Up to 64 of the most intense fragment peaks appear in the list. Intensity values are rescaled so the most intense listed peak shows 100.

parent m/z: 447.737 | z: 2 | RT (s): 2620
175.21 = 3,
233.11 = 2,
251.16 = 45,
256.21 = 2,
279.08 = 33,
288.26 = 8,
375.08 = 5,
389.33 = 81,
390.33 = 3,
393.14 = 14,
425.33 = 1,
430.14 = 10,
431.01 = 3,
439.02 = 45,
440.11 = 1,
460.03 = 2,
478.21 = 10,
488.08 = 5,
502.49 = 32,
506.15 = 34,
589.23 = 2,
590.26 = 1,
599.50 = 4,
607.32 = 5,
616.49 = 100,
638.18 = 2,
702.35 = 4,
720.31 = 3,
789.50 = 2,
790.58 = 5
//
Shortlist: {"DYNITLR": "almost certain"}
Formula: C39H63N11O13; Share of listed intensity explained: 93%; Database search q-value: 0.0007; Taxon: Bacteroides thetaiotaomicron
Marked peaks: y5 = 616.49 | y3 = 389.33 | precursor-H2O^2 = 439.02 | a2 = 251.16 | b4 = 506.15 | b2 = 279.08 | y4 = 502.49 | b3 = 393.14 | a4 = 478.21 | y2 = 288.26 | b5 = 607.32 | b3-H2O = 375.08 | b4-H2O = 488.08 | y5-NH3 = 599.50 | b6-H2O = 702.35 | y1 = 175.21 | b6 = 720.31 | b5-H2O = 589.23

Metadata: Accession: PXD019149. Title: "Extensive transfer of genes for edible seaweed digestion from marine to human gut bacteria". This sample is of Bacteroides thetaiotaomicron origin. Sample conditions: strain: 3731. Proteolytic enzyme: trypsin. Instrument = LTQ Orbitrap Classic; fragmentation = CID. Fragment masses are of low resolution, good to about 0.5 m/z.